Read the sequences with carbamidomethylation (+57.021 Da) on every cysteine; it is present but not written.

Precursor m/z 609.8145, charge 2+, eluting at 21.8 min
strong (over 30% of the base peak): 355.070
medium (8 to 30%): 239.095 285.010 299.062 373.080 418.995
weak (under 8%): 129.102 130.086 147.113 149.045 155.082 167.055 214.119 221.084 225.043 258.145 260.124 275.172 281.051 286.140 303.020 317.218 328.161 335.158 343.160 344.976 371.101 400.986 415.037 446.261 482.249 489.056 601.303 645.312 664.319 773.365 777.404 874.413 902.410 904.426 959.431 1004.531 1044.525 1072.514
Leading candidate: RGGPNYQEGLK
Confidence: 90%
PTMs: none
Calculated mass: 1217.6153 Da
Measured neutral mass: 1217.614 Da
Order not fixed by the main ion series: R1-N5
Labelled peaks: 129.102 y1-H2O; 130.086 y1-NH3; 147.113 y1; 317.218 y3; 446.261 y4; 482.249 b5; 601.303 p-NH3²⁺; 645.312 b6; 773.365 b7; 874.413 a8; 902.410 b8; 959.431 b9; 1044.525 a10; 1072.514 b10

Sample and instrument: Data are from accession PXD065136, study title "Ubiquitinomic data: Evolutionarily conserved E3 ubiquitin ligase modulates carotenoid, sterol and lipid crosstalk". Sample species: Phaffia rhodozyma. Recorded for this sample: strain: CBS 6938; genotype: wild type; material: cells; time: 12 h culture; extract: K-ε-GG ubiquitin remnant peptide enrichment. Proteolysis was carried out with trypsin. How were the spectra acquired? On Q Exactive HF-X, using HCD.